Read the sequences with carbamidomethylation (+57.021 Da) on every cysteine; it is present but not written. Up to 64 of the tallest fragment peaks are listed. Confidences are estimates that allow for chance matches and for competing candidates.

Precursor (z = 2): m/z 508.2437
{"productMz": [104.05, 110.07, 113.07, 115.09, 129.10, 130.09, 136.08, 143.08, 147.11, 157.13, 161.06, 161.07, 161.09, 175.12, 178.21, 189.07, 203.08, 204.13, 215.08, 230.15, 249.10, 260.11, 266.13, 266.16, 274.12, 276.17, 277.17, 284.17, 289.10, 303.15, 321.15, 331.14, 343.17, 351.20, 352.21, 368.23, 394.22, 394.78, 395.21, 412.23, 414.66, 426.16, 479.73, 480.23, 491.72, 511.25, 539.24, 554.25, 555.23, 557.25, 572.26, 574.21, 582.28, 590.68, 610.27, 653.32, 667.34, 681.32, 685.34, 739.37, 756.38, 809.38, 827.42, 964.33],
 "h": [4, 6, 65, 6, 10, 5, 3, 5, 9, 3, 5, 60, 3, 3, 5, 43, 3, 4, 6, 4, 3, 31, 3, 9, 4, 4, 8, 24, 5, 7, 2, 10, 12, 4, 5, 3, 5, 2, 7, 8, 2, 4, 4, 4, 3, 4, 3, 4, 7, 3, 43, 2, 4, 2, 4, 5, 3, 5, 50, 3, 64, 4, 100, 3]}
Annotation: 827.42 y_7, 756.38 y_6, 161.07 a_2, 685.34 y_5, 572.26 y_4, 189.07 b_2, 260.11 b_3, 284.17 y_2, 343.17 y_5^2+, 129.10 y_1-H2O, 331.14 b_4, 266.16 y_2-H2O, 147.11 y_1, 412.23 y_3, 395.21 y_3-NH3, 555.23 y_4-NH3, 303.15 a_4, 110.07 imm(H), 115.09 internal AA-CO, 289.10 internal CQ, 143.08 internal AA, 130.09 y_1-NH3, 394.22 y_3-H2O, 274.12 internal LC, 480.23 y_8^2+ isotope, 479.73 y_8^2+, 554.25 y_4-H2O, 426.16 internal CQH, 104.05 imm(M), 203.08 internal MA
Peptide call: GMAALCQHK 99%
Molecular formula: C41H70N14O12S2; Monoisotopic mass: 1014.4739 Da; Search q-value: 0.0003; Residues whose order the peaks leave open: none

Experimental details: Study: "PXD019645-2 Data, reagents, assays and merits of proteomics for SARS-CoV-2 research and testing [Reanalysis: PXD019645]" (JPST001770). Protease: trypsin. Measured on Orbitrap Fusion Lumos.